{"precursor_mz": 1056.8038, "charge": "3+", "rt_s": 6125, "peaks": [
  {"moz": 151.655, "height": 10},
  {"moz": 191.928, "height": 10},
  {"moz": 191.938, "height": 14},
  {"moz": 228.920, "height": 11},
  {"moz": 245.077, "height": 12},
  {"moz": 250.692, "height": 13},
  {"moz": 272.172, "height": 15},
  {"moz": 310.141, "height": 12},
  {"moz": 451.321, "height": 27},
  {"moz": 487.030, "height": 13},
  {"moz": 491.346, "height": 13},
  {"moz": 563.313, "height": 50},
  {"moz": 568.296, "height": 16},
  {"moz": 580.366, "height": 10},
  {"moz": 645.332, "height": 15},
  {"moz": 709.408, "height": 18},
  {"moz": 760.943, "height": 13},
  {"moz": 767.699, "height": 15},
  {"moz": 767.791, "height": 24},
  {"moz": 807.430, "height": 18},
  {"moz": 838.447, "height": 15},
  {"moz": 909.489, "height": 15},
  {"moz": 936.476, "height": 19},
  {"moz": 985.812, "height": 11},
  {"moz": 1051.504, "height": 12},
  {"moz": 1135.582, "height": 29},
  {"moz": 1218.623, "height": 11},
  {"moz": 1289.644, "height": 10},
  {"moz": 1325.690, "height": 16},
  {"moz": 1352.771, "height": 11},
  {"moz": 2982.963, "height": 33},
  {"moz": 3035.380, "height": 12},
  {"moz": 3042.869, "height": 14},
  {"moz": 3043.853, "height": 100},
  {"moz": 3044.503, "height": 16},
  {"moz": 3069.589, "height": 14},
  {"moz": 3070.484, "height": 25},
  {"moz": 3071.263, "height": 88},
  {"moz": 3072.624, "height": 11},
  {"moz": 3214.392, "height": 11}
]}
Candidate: [+304.2071]-GSNPFEDEDDEELAT[+79.9663]PEAEEEK[+304.2071]
Confidence: 99%
Formula: C118[13C]14H201N26[15N]4O57P
Theoretical neutral mass: 3167.3841 Da
Precursor error: +1.7 ppm
Cleavages seen: 10 of 21
Source protein: Exocyst complex component 8 (Exoc8, Q6PGF7)
Location: 299-320
Precursor neutral mass: 3167.390 Da
Peak labels: y1 451.321; b3 563.313; y7^2 568.296; y2 580.366; y9-H3PO4^2 645.332; y3 709.408; b5 807.430; y4 838.447; y5 909.489; b6 936.476; b7 1051.504; y7 1135.582; y8-H3PO4 1218.623

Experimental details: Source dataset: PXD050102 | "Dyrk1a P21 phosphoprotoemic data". Species of origin: Mus musculus. The study characterises knock-in mice carrying a human autism-linked Dyrk1a frameshift mutation (I48K) and tests whether early chronic lithium treatment rescues their phenotypes. Whole-brain phospho-proteomes were compared between wild-type and mutant mice, vehicle- or lithium-treated, at postnatal day 21. Only two fraction runs are deposited, so each run likely holds several conditions. The sample: material: whole brain; time: postnatal day 21; extract: phosphopeptide immunoaffinity enrichment. The protease used was trypsin. Run on Orbitrap Fusion, fragmented with HCD.